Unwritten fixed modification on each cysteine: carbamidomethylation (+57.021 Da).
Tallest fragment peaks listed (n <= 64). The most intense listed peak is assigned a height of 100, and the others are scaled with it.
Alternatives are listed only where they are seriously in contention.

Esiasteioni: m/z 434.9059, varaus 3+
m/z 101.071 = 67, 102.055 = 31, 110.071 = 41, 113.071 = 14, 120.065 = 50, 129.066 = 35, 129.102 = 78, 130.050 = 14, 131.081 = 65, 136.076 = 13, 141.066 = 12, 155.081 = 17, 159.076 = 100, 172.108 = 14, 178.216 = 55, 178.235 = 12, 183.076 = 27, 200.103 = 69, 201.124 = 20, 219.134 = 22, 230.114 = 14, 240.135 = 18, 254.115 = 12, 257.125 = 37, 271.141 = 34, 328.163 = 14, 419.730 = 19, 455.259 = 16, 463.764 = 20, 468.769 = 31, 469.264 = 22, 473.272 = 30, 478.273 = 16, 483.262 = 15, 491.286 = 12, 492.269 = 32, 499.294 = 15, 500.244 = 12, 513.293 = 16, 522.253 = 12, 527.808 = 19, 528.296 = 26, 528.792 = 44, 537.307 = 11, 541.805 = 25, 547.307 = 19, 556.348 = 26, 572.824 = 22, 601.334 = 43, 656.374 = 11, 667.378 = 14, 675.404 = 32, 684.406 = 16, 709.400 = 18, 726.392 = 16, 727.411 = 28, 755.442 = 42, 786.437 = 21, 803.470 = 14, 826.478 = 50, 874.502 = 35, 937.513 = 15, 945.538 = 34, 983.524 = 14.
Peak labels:
y1 +T 120.065
y2 +V 219.134
y5 +AKE 547.307
y6 +K 675.404
y7 +Q 803.470
y8 +A 874.502
y9 +A 945.538
y9^2 473.272
y10^2 +Q 537.307
y11^2 +A 572.824
y12^2 +G 601.334
b2 +TG 159.076
b3 +A 230.114
b6 +QAA 500.244
b10^2 478.273
y1-18 102.055
y2-18 201.124
y7-17 786.437
y10-18^2 528.296
y10-17^2 528.792
b2-18 141.066
b10-18 937.513
b10-18^2 469.264
a2 131.081
GA internal 129.066
AQ-28 internal 172.108
AQ internal 200.103
GAQ internal 257.125
AQA internal 271.141
GAQA internal 328.163
immonium Q 101.071
Sequence: TGAQAAQKAKEVT
Reliability: very high, 99%
Other possibilities: -
Mods: none; Elemental formula: C54H95N17O20; Calculated monoisotopic mass: 1301.6939 Da; Precursor mass error: +1.5 ppm; Explained intensity: 56%; Precursor neutral mass: 1301.696 Da

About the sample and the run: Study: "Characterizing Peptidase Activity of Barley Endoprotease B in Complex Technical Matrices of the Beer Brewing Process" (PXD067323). Species in the dataset: Hordeum vulgare subsp. vulgare and Komagataella phaffii. Enzyme field: none; sample not digested. Precursors were fragmented using HCD; instrument: Orbitrap Fusion Lumos.